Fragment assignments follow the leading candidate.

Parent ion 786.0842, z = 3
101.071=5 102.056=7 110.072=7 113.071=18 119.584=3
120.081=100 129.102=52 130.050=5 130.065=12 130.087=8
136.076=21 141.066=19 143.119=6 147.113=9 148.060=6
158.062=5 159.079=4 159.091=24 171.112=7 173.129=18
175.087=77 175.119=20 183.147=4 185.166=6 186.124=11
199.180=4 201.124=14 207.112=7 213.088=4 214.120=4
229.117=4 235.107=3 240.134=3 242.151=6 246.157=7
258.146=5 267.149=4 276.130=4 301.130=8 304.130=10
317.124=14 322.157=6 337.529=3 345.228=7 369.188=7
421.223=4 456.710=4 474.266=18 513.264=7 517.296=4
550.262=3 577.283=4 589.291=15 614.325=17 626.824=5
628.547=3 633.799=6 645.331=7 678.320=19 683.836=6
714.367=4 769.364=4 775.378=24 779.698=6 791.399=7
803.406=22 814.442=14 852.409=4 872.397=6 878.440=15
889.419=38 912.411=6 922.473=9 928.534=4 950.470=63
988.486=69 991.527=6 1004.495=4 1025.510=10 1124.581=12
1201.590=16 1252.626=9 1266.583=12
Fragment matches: 175.119 -> y_1 +R; 322.157 -> y_2 +M[Oxidation]; 421.223 -> y_3 +V; 550.262 -> y_4 +E; 678.320 -> y_6 +GA; 791.399 -> y_7 +I; 878.440 -> y_8 +S; 991.527 -> y_9 +L; 201.124 -> b_2 +IS; 258.146 -> b_3 +G; 912.411 -> b_9; 456.710 -> b_9^2+; 1025.510 -> b_10 +L; 513.264 -> b_10^2+; 1124.581 -> b_11 +V; 1252.626 -> b_13 +AG; 626.824 -> b_13^2+; 614.325 -> y_6-64; 814.442 -> y_8-64; 240.134 -> b_3-18; 173.129 -> a_2; 102.056 -> E immonium; 110.072 -> H immonium
Proposed peptides:
* ISGHM[Oxidation]LEGALVAGLLSIGAEVM[Oxidation]R [0.99]
Molecular formula: C101H174N28O32S2
Monoisotopic mass: 2355.2290 Da
Error: +0.7 ppm
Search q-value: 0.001
Taxon: Bacillus subtilis
Measured neutral mass: 2355.231 Da

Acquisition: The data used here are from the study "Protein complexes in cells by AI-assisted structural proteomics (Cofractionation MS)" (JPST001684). The sample was taken from Bacillus subtilis subsp. subtilis str. 168. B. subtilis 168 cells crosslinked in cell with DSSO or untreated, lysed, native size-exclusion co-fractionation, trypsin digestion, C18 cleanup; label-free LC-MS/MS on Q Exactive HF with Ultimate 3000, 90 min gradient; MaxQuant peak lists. Sample details: strain: 168. Enzymatic digestion was performed using trypsin.